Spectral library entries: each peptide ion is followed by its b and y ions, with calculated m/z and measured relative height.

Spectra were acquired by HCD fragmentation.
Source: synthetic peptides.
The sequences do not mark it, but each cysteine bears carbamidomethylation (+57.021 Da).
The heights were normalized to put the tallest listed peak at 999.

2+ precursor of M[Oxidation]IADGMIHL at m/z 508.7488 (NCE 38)
869.455 20 "y8"
756.371 164 "y7"
685.334 96 "y6"
635.253 26 "b6"
570.307 82 "y5"
513.285 16 "y4"
504.212 18 "b5"
382.245 128 "y3"
332.164 62 "b3"
269.161 999 "y2"
261.127 113 "b2"
132.102 85 "y1"

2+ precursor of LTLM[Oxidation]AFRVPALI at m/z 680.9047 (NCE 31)
1247.718 68 "y11"
1229.708 246 "b11"
1146.670 261 "y10"
1116.623 775 "b10"
1033.586 580 "y9"
948.534 721 "b8"
886.551 872 "y8"
849.465 319 "b7"
815.514 509 "y7"
693.364 23 "b6"
668.445 317 "y6"
624.363 25 "y11^2+"
615.357 118 "b11^2+"
573.839 158 "y10^2+"
558.815 874 "b10^2+"
546.296 74 "b5"
523.297 231 "b9^2+"
517.297 63 "y9^2+"
512.344 187 "y5"
475.258 326 "b4"
474.770 382 "b8^2+"
425.236 329 "b7^2+"
413.276 997 "y4"
328.223 110 "b3"
316.223 45 "y3"
245.186 999 "y2"
215.139 611 "b2"
132.102 454 "y1"

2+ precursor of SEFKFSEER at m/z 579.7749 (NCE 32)
1071.510 4 "y8"
984.431 4 "b8"
942.468 235 "y7"
855.388 13 "b7"
795.400 316 "y6"
726.346 8 "b6"
667.305 999 "y5"
639.314 64 "b5"
536.259 26 "y8^2+"
520.236 336 "y4"
492.245 22 "b4"
471.738 289 "y7^2+"
433.204 36 "y3"
398.203 161 "y6^2+"
364.150 50 "b3"
334.156 3 "y5^2+"
304.162 234 "y2"
217.082 347 "b2"
175.119 110 "y1"

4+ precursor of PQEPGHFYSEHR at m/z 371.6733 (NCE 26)
1032.465 12 "y8"
975.443 12 "y7"
838.384 320 "y6"
793.363 21 "b7"
691.316 493 "y5"
646.294 106 "b6"
565.262 652 "y9^2+"
528.253 999 "y4"
522.233 124 "b9^2+"
516.736 218 "y8^2+"
509.235 227 "b5"
488.225 377 "y7^2+"
478.717 63 "b8^2+"
441.220 284 "y3"
420.191 110 "y10^3+"
419.696 255 "y6^2+"
397.185 161 "b7^2+"
377.177 540 "y9^3+"
355.161 528 "b3"
346.162 162 "y5^2+"
344.826 24 "y8^3+"
325.819 286 "y7^3+"
323.651 256 "b6^2+"
312.178 818 "y2"
264.630 60 "y4^2+"
226.119 339 "b2"
221.114 20 "y3^2+"
175.119 415 "y1"
156.593 205 "y2^2+"